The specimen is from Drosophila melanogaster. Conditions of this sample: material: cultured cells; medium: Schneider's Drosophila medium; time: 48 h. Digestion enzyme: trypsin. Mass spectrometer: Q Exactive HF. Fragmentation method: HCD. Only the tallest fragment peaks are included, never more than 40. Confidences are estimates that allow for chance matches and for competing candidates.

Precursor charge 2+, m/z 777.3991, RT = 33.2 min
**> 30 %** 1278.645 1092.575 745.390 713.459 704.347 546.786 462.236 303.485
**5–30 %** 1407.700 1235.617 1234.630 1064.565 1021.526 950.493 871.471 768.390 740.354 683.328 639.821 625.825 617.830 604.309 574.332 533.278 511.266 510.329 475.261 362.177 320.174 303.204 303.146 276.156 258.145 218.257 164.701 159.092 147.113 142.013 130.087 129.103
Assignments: y(1)-H2O+ at 129.103, y(1)-NH3+ at 130.087, y(1)+ at 147.113, imm W at 159.092, y(2)-H2O+ at 258.145, y(2)+ at 276.156, b(2)-NH3+ at 303.146, b(2)+ at 320.174, y(3)+ at 462.236, b(9)++ at 511.266, y(4)+ at 533.278, b(10)++ at 546.786, y(5)+ at 604.309, b(11)++ at 639.821, b(5)+ at 683.328, b(12)++ at 704.347, b(6)+ at 740.354, precursor-H2O++ at 768.390, y(8)+ at 871.471, b(8)+ at 950.493, b(9)+ at 1021.526, a(10)+ at 1064.565, b(10)+ at 1092.575, y(11)+ at 1234.630, b(11)+ at 1278.645, b(12)+ at 1407.700
Hits:
  YRPEHGPIAAWEK (confidence 99%)
Mods: none | Precursor error: +3.2 ppm | Explained intensity: 60% | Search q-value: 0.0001 | Organism: Drosophila melanogaster | Precursor neutral mass: 1552.784 Da | Residues whose order the peaks leave open: Y1-R2, P3-H5, P7-I8